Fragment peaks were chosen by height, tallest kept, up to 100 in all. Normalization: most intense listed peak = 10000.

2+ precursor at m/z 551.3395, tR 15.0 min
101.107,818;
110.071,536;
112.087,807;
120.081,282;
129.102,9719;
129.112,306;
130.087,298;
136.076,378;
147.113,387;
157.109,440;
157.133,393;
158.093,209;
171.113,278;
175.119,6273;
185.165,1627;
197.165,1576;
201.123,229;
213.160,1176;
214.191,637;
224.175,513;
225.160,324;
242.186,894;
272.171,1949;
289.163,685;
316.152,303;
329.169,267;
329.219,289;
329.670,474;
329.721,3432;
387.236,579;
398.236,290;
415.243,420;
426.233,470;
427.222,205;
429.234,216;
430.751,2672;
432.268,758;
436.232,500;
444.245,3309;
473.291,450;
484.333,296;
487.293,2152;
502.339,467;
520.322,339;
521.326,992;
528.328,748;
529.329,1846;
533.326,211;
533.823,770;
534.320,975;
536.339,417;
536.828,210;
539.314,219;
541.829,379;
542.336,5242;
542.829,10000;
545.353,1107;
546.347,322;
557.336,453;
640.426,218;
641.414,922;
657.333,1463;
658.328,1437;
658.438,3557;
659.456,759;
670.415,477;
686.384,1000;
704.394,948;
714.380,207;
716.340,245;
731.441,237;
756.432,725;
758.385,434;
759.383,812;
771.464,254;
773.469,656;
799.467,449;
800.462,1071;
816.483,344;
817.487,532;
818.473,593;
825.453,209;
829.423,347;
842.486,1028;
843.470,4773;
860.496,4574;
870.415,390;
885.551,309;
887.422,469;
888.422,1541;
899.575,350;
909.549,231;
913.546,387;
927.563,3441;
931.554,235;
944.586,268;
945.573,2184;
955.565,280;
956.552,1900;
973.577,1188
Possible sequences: {"KISDIITRR": 0.99}
Modified residues: none
Elemental formula: C47H88N16O14
Calculated mass: 1100.6666 Da
Explained intensity: 60%
Bond coverage: 8 of 8
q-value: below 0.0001
Observed mass: 1100.664 Da
Residues whose order the peaks leave open: none
Annotated peaks:
a1 101.107
imm. R-NH3 112.087
y1-H2O 157.109
y1-NH3 158.093
y1 175.119
int IS 201.123
a2 214.191
b2-H2O 224.175
b2-NH3 225.160
b2 242.186
int ISD 316.152
b3 329.219
y5(2+) 329.721
y6(2+) 387.236
y3-NH3 415.243
b4-H2O 426.233
b4-NH3 427.222
int ISDI 429.234
y7(2+) 430.751
y3 432.268
b4 444.245
y8(2+) 487.293
y4-NH3 528.328
b5-H2O 539.314
p-H2O(2+) 542.336
p-NH3(2+) 542.829
y4 545.353
b5 557.336
y5-H2O 640.426
y5-NH3 641.414
y5 658.438
b6 670.415
y6-NH3 756.432
b7 771.464
y6 773.469
y7-H2O 842.486
y7-NH3 843.470
y7 860.496
b8-H2O 909.549
b8 927.563
y8-H2O 955.565
y8-NH3 956.552
y8 973.577

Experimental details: The sample was taken from Akkermansia muciniphila ATCC BAA-835. Experimental condition: strain: MucT (ATCC BAA-835); material: cells; medium: basal medium; treatment: vehicle control; time: 12 h. Protein cleavage by trypsin. Instrument and fragmentation method: Orbitrap Exploris 480, HCD.